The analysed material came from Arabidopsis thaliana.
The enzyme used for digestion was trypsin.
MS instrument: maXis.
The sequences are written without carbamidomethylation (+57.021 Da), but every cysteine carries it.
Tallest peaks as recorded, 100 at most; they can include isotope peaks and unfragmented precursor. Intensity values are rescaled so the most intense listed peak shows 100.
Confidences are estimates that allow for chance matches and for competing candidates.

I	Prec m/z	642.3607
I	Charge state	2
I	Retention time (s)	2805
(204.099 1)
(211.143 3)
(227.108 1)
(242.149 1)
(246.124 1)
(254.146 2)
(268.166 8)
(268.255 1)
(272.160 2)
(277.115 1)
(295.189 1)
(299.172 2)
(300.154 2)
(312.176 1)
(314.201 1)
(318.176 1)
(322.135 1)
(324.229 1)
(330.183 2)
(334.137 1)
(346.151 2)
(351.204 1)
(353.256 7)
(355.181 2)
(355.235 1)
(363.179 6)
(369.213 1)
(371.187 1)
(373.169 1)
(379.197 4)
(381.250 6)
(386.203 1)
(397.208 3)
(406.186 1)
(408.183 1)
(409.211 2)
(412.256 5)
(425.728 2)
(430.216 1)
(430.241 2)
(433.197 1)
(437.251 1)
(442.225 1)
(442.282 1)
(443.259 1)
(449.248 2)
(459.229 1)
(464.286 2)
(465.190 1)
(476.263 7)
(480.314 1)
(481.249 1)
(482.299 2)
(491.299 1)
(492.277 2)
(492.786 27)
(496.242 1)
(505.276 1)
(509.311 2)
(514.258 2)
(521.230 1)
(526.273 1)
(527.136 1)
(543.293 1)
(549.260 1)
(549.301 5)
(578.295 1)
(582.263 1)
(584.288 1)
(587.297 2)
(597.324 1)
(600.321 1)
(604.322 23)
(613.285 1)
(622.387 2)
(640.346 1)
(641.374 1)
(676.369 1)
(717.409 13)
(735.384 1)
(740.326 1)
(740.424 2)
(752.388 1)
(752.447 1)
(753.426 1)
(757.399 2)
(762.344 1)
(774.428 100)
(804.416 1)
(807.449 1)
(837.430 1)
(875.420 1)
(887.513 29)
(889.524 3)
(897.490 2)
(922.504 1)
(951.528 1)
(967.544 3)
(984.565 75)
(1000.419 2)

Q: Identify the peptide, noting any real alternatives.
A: EGLPIGLQIMGR [very high]

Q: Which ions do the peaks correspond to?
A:
211.143 → int LP
242.149 → int LQ
268.166 → int GLP
272.160 → a3+
299.172 → int GLQ
300.154 → b3+
324.229 → int LPI
346.151 → y3-NH3+
355.235 → int LQI
363.179 → y3+
369.213 → a4+
379.197 → b4-H2O+
381.250 → int GLPI
397.208 → b4+
412.256 → int IGLQ
476.263 → y4+
492.277 → b5-H2O+
492.786 → y9++
509.311 → int PIGLQ
549.301 → b6-H2O+
587.297 → y5-NH3+
604.322 → y5+
622.387 → int PIGLQI
717.409 → y6+
757.399 → y7-NH3+
774.428 → y7+
887.513 → y8+
967.544 → y9-NH3+
984.565 → y9+

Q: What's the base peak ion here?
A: The m/z 774.428 peak is y7+, meaning the last 7 residues (GLQIMGR), charge 1+.